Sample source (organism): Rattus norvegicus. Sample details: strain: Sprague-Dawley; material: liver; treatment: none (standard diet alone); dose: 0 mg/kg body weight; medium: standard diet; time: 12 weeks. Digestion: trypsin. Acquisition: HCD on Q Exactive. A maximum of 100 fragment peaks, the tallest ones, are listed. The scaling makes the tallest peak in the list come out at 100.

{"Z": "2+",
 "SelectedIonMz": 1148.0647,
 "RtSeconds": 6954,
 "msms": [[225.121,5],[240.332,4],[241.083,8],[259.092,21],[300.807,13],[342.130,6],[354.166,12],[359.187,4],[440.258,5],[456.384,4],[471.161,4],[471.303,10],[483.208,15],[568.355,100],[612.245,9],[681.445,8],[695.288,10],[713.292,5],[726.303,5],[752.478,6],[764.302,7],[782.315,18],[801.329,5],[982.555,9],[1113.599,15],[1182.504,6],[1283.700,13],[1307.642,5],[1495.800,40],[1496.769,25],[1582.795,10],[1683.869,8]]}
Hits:
* [-17.0265]-QLEEETSPDGIMTEALPPARK (0.99)
Modified residues: cyclisation to pyroglutamate on the N-terminus
Formula: C98H159N25O36S
Theoretical neutral mass: 2294.1100 Da
Matched intensity: 79%
Bonds covered: 13 of 20
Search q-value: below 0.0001
From protein: NADH dehydrogenase [ubiquinone] 1 beta subcomplex subunit 9 (Ndufb9, B5DER0)
Position in protein: 139-159
Neutral mass: 2294.115 Da
Annotation:
mz,ion
225.121,b2
241.083,int EE-18
259.092,int EE
354.166,b3
471.303,y4
483.208,b4
568.355,y5
612.245,b5
681.445,y6
695.288,b6-18
713.292,b6
752.478,y7
782.315,b7-18
982.555,y9
1113.599,y10
1182.504,b11
1283.700,y12
1495.800,y14
1582.795,y15
1683.869,y16